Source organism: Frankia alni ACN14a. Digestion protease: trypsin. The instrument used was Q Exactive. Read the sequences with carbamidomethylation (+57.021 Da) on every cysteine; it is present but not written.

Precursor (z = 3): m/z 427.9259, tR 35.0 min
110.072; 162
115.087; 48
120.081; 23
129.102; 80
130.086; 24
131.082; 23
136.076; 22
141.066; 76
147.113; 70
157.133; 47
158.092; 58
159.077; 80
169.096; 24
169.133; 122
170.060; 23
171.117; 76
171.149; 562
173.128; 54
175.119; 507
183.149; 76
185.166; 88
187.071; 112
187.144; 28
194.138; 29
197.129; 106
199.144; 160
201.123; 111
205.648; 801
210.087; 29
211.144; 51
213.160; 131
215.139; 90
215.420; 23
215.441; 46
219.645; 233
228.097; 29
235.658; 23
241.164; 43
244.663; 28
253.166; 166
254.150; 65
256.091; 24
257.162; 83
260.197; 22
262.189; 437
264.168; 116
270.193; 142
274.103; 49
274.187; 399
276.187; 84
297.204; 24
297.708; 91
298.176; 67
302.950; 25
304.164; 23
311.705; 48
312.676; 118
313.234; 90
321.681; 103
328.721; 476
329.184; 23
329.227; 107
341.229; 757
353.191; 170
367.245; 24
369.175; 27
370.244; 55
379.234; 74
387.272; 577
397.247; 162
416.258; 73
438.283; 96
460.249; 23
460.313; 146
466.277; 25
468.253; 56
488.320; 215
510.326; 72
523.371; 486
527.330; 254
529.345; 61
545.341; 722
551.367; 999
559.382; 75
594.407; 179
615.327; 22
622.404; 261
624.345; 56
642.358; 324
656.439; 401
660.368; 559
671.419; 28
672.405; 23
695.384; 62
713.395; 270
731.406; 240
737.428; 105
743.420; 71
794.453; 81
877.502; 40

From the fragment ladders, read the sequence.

Since the precursor at m/z 427.9259 has charge 3+, its neutral mass is 1280.756 Da.

From a start of water plus a proton (19.018), the y ions read from the C-terminal end:
y1 175.119: +156.101 = R
y2 274.187: +99.068 = V
y3 387.272: +113.085 = L/I
y4 488.320: +101.048 = T
y5 545.341: +57.021 = G
y6 660.368: +115.027 = D
y7 731.406: +71.038 = A
From the end of the y ladder to the whole peptide (MH+): 550.36 = a gap, not read here

b-ion ladder, read starting at the N-terminus, from a single proton (1.007):
b2 270.193: +269.186 = a gap that fits L/I + R (order open)
b3 341.229: +71.036 = A
b4 438.283: +97.054 = P
b5 551.367: +113.084 = L/I
b6 622.404: +71.037 = A
b7 737.428: +115.024 = D
b8 794.453: +57.025 = G

Putting the steps together: [gap 269.186]APLADGTLVR. This is not a full sequence. L stands for leucine or isoleucine, which have the same mass.

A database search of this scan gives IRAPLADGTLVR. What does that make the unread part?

The gap of 269.186 is IR, calculated 269.185.
Its calculated mass is 1280.756 Da, and the precursor gives 1280.756.

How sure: very strong, 99%
Assigned peaks:
- b5, 551.367
- b3, 341.229
- y5, 545.341
- y3, 387.272
- y6, 660.368
- y1, 175.119
- a5, 523.371
- y2, 274.187
- y6-H2O, 642.358
- y7-H2O, 713.395
- b6, 622.404
- y5-H2O, 527.330
- y7, 731.406
- b4++, 219.645
- y4, 488.320
- a6, 594.407
- b2-NH3, 253.166
- b2, 270.193
- internal LV, 213.160
- y5-H2O++, 264.168
- internal AD, 187.071
- internal TL-H2O, 197.129
- b7, 737.428
- y6-H2O++, 321.681
- b4, 438.283
- internal TL, 215.139
- a3, 313.234
- internal LV-CO, 185.166
- b5++, 276.187
- y2-NH3, 257.162
- b8, 794.453
- internal GT, 159.077
- internal GT-H2O, 141.066
- b3++, 171.117
- internal PL-CO, 183.149
- y1-NH3, 158.092
- y3-NH3, 370.244
- internal PL, 211.144
- internal DGT, 274.103
- b6++, 311.705
- y3++, 194.138
- y4++, 244.663
- internal TL-CO, 187.144
- internal AP, 169.096
- internal DGT-H2O, 256.091
- internal GT-CO, 131.082
- y4-H2O++, 235.658